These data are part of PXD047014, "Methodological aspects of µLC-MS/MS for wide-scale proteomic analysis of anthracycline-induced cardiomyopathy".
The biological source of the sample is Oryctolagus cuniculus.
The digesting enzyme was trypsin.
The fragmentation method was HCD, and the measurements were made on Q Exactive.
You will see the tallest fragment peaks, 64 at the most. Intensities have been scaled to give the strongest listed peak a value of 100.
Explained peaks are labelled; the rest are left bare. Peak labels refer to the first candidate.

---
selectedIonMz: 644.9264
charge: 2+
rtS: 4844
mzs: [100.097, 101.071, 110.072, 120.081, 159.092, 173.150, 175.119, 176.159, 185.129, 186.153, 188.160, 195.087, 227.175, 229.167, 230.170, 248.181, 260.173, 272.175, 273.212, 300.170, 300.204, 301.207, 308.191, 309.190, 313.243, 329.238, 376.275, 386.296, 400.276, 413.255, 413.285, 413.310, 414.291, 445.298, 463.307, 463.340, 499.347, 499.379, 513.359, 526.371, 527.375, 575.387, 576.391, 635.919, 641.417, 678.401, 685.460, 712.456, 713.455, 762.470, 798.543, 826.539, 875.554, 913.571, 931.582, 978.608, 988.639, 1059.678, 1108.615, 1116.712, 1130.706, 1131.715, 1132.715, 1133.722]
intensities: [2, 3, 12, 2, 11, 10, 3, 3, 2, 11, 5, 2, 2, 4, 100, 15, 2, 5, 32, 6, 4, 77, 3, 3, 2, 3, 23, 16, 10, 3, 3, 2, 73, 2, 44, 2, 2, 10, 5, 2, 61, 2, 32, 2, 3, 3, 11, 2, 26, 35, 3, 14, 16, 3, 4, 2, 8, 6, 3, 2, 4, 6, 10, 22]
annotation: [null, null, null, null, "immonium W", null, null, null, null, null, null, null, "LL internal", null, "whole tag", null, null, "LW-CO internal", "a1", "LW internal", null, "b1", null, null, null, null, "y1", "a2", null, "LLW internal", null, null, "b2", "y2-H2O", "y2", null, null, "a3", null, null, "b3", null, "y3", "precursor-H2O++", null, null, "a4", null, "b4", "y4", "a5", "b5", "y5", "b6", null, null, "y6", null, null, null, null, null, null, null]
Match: [+229.1629]-ALLWLSK[+229.1629] (99%)
Formula: C57[13C]8H107N11[15N]2O13
Matched intensity: 77%
Cleavages seen: 6 of 6
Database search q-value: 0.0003
Observed mass: 1287.838 Da
Order not fixed by the main ion series: none